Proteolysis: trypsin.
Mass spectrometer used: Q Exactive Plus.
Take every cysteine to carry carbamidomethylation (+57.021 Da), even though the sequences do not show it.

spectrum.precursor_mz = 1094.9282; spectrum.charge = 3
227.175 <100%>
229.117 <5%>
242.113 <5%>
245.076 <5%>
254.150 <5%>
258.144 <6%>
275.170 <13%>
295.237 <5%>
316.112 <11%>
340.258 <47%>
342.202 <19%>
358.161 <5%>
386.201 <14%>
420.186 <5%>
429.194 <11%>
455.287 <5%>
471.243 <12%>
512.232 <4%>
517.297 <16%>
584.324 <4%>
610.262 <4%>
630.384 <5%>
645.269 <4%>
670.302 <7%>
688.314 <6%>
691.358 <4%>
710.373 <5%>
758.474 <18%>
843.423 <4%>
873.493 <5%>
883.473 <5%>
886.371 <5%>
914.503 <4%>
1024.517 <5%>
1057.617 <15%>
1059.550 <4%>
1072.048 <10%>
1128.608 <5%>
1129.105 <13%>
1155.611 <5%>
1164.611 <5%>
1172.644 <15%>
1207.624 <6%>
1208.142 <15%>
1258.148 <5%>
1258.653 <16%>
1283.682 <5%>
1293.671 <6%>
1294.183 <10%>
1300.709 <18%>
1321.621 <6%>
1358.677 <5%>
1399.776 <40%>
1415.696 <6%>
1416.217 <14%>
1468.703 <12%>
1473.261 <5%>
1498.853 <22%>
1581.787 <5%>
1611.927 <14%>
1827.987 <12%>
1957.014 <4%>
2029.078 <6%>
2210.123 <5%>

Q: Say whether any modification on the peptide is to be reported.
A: Negative.

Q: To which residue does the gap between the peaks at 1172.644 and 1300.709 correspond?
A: For a gap of 128.065, the match is glutamine (Q), with residue mass 128.059.

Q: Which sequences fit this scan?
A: ILLLDEATSALDAESELVVQDALDKILEQK (0.99)

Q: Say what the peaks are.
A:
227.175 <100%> b2
229.117 <5%> internal LD
242.113 <5%> n/a
245.076 <5%> internal DE
254.150 <5%> n/a
258.144 <6%> y2-NH3
275.170 <13%> y2
295.237 <5%> n/a
316.112 <11%> internal DEA
340.258 <47%> b3
342.202 <19%> internal LLD
358.161 <5%> internal LDE
386.201 <14%> y3-H2O
420.186 <5%> n/a
429.194 <11%> internal LDEA
455.287 <5%> internal LLLD
471.243 <12%> internal LLDE
512.232 <4%> n/a
517.297 <16%> y4
584.324 <4%> n/a
610.262 <4%> n/a
630.384 <5%> y5
645.269 <4%> n/a
670.302 <7%> n/a
688.314 <6%> n/a
691.358 <4%> n/a
710.373 <5%> n/a
758.474 <18%> y6
843.423 <4%> n/a
873.493 <5%> y7
883.473 <5%> n/a
886.371 <5%> n/a
914.503 <4%> y16++
1024.517 <5%> n/a
1057.617 <15%> y9
1059.550 <4%> n/a
1072.048 <10%> y19++
1128.608 <5%> y20++
1129.105 <13%> y20++ isotope
1155.611 <5%> y10-NH3
1164.611 <5%> n/a
1172.644 <15%> y10
1207.624 <6%> y22++
1208.142 <15%> n/a
1258.148 <5%> y23++
1258.653 <16%> n/a
1283.682 <5%> y11-NH3
1293.671 <6%> y24++
1294.183 <10%> y24++ isotope
1300.709 <18%> y11
1321.621 <6%> n/a
1358.677 <5%> n/a
1399.776 <40%> y12
1415.696 <6%> y26++
1416.217 <14%> n/a
1468.703 <12%> n/a
1473.261 <5%> n/a
1498.853 <22%> y13
1581.787 <5%> n/a
1611.927 <14%> y14
1827.987 <12%> y16
1957.014 <4%> y17
2029.078 <6%> n/a
2210.123 <5%> n/a

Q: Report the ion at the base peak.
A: What appears at m/z 227.175 is b2, namely the first 2 residues (IL), charge 1+.

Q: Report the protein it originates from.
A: ABC transporter (PHATRDRAFT_21548, B7G341), residues 591 to 620.

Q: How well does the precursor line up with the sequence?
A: The theoretical value, m/z 1094.9237, yields a relative error of +4.1 ppm.

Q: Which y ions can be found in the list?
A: y2, y4, y5, y6, y7, y9, y10, y11, y12, y13, y14, y16, y17, y19, y20, y22, y23, y24 and y26.